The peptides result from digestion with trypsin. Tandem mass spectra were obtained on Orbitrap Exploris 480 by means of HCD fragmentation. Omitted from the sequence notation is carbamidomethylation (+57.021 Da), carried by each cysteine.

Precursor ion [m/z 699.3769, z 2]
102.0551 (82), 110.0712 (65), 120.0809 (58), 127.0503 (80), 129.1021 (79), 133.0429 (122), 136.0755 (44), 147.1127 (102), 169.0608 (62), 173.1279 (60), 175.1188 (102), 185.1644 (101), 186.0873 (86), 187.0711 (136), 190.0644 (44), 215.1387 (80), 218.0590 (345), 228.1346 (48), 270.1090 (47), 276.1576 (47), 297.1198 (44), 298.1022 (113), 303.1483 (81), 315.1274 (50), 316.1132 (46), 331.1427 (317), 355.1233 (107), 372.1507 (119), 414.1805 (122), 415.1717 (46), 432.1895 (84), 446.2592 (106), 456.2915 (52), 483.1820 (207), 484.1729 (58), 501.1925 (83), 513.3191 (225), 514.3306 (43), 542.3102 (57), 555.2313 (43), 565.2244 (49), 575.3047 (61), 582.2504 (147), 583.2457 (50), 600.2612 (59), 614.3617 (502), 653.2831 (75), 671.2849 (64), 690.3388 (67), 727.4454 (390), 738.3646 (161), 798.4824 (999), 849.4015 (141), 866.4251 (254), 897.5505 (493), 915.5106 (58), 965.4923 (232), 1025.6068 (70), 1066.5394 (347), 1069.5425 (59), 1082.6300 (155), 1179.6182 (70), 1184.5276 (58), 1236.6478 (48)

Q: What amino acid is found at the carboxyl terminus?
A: Arginine, written R.

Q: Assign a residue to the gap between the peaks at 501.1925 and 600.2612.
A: Delta = 99.0687; match: valine (V) (residue mass 99.0684).

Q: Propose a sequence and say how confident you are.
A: EGEGQVAITGPLAR (confidence 0.99)

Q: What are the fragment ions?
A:
  102.06 a1
  169.06 b2-H2O
  175.12 y1
  186.09 int(GQ)
  187.07 b2
  215.14 int(IT)
  228.13 int(QV)
  297.12 int(EGQ-H2O)
  298.10 b3-H2O
  315.13 int(EGQ)
  316.11 b3
  355.12 b4-H2O
  372.15 int(GEGQ)
  456.29 y4
  483.18 b5-H2O
  501.19 b5
  513.32 y5
  582.25 b6-H2O
  600.26 b6
  614.36 y6
  653.28 b7-H2O
  727.45 y7
  798.48 y8
  897.55 y9
  1025.61 y10
  1082.63 y11
Likely interfering peptide: CGLTVQYEGLEK, 2+, precursor 698.84. Ions: y1 147.11, b2 218.06, y2 276.16, b3 331.14, b4 432.19, y4 446.26, y5 575.30, y6 738.36, y7 866.43, y8 965.49, y9 1066.54, y10 1179.62, y11 1236.65